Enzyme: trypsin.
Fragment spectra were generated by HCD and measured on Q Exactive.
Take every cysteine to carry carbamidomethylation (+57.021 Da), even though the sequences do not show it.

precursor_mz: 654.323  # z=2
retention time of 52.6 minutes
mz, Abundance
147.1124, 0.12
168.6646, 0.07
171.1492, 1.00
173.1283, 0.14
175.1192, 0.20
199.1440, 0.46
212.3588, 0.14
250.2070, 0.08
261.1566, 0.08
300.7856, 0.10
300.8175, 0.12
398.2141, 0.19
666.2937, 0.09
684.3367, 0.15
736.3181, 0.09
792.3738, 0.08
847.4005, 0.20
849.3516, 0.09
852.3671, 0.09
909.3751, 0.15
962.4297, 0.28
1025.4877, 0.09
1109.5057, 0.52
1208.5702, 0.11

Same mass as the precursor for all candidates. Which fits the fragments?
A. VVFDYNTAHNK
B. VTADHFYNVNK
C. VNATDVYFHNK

Which one? A, VVFDYNTAHNK.

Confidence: very strong
Assignments:
171.15	a2
1109.51	y9
199.14	b2
962.43	y8
847.40	y7
398.21	y3
684.34	y6
147.11	y1
1208.57	y10
261.16	y2